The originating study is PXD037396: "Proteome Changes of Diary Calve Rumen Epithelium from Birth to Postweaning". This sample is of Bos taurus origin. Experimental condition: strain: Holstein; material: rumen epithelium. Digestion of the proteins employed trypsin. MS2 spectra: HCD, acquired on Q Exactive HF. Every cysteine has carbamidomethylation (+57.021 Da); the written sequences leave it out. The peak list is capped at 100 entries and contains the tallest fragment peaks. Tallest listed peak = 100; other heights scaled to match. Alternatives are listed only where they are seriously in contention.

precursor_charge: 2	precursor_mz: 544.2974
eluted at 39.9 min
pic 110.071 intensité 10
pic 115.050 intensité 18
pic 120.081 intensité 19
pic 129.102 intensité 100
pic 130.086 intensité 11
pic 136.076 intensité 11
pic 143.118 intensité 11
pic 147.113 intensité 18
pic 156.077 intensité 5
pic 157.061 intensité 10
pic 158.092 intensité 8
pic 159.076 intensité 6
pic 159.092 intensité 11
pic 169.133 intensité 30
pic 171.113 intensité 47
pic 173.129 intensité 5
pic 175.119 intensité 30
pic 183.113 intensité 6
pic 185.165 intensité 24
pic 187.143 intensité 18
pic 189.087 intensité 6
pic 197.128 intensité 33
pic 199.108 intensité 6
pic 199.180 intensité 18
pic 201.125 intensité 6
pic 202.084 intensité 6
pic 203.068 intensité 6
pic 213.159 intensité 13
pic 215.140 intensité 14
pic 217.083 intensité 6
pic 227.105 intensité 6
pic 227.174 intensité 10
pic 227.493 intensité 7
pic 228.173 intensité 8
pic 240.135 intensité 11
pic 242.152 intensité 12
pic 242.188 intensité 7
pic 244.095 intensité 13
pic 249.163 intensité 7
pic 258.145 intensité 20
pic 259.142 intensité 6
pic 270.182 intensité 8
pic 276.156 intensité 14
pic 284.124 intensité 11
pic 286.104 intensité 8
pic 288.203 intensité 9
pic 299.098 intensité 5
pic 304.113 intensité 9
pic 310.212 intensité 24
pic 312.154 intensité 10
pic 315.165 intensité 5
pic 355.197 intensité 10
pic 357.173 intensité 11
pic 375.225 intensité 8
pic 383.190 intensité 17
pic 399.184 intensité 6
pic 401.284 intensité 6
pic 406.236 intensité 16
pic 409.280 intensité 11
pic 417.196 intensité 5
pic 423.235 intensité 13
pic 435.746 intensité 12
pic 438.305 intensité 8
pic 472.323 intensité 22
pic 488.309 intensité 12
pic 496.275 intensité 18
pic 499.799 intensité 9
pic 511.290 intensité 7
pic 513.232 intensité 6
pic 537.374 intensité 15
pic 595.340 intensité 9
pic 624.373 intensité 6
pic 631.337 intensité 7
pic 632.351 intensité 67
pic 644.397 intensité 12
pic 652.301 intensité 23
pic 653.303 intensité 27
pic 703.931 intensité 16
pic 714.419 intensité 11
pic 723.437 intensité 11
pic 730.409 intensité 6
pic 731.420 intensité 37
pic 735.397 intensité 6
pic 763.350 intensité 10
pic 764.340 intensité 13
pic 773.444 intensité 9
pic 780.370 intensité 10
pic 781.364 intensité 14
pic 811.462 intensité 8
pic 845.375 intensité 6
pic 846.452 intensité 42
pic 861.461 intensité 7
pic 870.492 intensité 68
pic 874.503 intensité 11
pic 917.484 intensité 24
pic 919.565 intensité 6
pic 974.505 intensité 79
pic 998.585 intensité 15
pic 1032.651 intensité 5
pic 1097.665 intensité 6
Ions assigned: 143.12 is a2, 158.09 is y1-NH3, 171.11 is b2, 175.12 is y1, 242.15 is b3, 288.20 is y2, 357.17 is b4, 401.28 is y3, 472.32 is y4, 632.35 is y5, 731.42 is y6, 846.45 is y7, 917.48 is y8, 974.51 is y9
Top hit: LGADVCAILR (prob. 99%)
Mass error: -4.9 ppm
Explained intensity: 27%
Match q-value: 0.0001
Protein: Phosphomevalonate kinase (PMVK, Q2KIU2)
Location: 33-42
Observed mass: 1086.580 Da
Order not fixed by the main ion series: none